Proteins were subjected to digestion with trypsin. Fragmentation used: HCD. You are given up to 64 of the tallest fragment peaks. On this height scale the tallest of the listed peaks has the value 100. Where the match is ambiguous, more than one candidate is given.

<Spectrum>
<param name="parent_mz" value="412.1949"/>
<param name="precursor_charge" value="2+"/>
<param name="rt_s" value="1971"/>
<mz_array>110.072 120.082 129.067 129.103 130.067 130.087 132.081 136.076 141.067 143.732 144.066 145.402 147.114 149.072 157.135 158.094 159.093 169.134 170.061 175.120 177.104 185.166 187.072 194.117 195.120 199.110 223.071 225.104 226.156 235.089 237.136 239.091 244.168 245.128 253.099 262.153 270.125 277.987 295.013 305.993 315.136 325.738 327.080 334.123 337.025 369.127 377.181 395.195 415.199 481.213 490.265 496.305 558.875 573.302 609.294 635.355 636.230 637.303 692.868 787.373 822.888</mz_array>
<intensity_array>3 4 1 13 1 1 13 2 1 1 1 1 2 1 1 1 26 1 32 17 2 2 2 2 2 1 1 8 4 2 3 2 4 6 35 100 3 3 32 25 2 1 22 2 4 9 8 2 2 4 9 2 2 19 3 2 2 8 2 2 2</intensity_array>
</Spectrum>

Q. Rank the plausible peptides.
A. WM(+15.99)IDSR
Match confidence: 99%
Competing matches: nothing close

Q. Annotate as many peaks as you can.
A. 262.153 y(2), 159.093 immonium W, 573.302 y(5)-CH4SO, 175.120 y(1), 490.265 y(4), 637.303 y(5), 377.181 y(3), 245.128 y(2)-NH3, 270.125 b(2)-CH4SO, 334.123 b(2), 158.094 y(1)-NH3

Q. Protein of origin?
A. Succinate dehydrogenase [ubiquinone] iron-sulfur subunit, mitochondrial (SDHB, P21912), residues 218 to 223.

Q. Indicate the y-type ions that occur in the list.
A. y1, y2, y3, y4 and y5.

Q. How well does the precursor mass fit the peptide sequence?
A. The error is +7.1 ppm, given a calculated m/z of 412.1920.